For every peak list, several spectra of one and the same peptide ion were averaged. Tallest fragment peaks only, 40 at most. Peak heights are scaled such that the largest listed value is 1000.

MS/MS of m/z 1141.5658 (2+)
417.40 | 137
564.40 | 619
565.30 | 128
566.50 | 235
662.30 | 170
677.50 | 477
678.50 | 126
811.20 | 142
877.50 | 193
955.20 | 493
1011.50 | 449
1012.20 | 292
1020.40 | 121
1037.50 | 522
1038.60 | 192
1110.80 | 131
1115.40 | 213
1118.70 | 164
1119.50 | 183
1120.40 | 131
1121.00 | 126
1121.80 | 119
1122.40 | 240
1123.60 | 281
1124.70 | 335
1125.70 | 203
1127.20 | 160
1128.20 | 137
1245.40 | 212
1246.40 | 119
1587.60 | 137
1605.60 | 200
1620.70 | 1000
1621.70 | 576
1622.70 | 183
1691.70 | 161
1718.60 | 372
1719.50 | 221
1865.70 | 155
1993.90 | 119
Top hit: FIIGC[Carbamidomethyl]APC[Carbamidomethyl]NVIC[Carbamidomethyl]SIIFQNR
Reliability: 50%
Close rivals: FILGC[Carbamidomethyl]APC[Carbamidomethyl]NVIC[Carbamidomethyl]SIIFQNR (confidence 50%)
Leucine and isoleucine cannot be told apart here.
Fragment matches under the best match:
417.40 | 137 y3
564.40 | 619 y4
565.30 | 128 y4 isotope
566.50 | 235 unassigned
662.30 | 170 b6
677.50 | 477 y5
678.50 | 126 y5 isotope
811.20 | 142 y13^2+
877.50 | 193 y7
955.20 | 493 y16^2+
1011.50 | 449 y17^2+
1012.20 | 292 unassigned
1020.40 | 121 y8-NH3
1037.50 | 522 y8
1038.60 | 192 y8 isotope
1110.80 | 131 unassigned
1115.40 | 213 b10-NH3
1118.70 | 164 unassigned
1119.50 | 183 unassigned
1120.40 | 131 unassigned
1121.00 | 126 unassigned
1121.80 | 119 unassigned
1122.40 | 240 unassigned
1123.60 | 281 unassigned
1124.70 | 335 unassigned
1125.70 | 203 unassigned
1127.20 | 160 unassigned
1128.20 | 137 unassigned
1245.40 | 212 b11
1246.40 | 119 b11 isotope
1587.60 | 137 b14-H2O
1605.60 | 200 b14
1620.70 | 1000 y13
1621.70 | 576 y13 isotope
1622.70 | 183 unassigned
1691.70 | 161 y14
1718.60 | 372 b15
1719.50 | 221 b15 isotope
1865.70 | 155 b16
1993.90 | 119 b17

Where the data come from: Sample from Rattus norvegicus. For these spectra the fragmentation method was CID. Low-resolution MS/MS; allow 0.5 m/z on fragment masses.